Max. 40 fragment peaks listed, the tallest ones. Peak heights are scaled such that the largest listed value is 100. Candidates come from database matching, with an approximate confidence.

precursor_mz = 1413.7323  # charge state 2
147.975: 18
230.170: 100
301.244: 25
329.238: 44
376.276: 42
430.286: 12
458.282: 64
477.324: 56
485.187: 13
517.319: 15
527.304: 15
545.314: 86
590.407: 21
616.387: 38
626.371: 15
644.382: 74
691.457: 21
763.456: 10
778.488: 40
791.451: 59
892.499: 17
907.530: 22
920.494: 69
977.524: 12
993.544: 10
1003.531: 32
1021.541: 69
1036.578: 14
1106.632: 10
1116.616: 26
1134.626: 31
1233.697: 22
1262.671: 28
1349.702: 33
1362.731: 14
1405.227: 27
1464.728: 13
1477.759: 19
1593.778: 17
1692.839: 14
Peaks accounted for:
230.17 tag ion
545.31 b(3)
644.38 b(4)
920.49 b(6)
1021.54 b(7)
458.28 b(2)
791.45 b(5)
477.32 y(2)
329.24 b(1)
376.28 y(1)
778.49 y(5)
616.39 a(4)
1349.70 y(10)
1003.53 b(7)-18
1134.63 b(8)
1262.67 y(9)
1405.23 p-17^2
1116.62 b(8)-18
301.24 a(1)
1233.70 b(9)
907.53 y(6)
590.41 y(3)
691.46 y(4)
1477.76 b(11)
892.50 a(6)
1593.78 y(12)
517.32 a(3)
626.37 b(4)-18
527.30 b(3)-18
1362.73 b(10)
1036.58 y(7)
1692.84 y(13)
1464.73 y(11)
485.19 PEEE internal
430.29 a(2)
763.46 a(5)
1106.63 a(8)
993.54 a(7)
Candidate: (tmt)-VESVFETLVEDSPEEESTLTK(tmt)
Reliability: secure
Other possibilities: none close
Mods: a TMT 6/10/11-plex tag on the N-terminus and a TMT 6/10/11-plex tag on K21 | Formula: C118[13C]8H202N24[15N]2O46 | Calculated monoisotopic mass: 2825.4476 Da | Matched intensity: 98% | Bond coverage: 19 of 20 | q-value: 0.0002

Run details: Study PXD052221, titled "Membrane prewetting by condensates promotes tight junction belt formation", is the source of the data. Sample origin: Canis lupus familiaris. Sample details: strain: MDCK-II. The proteins were cleaved with trypsin. The instrument was Orbitrap Fusion Lumos.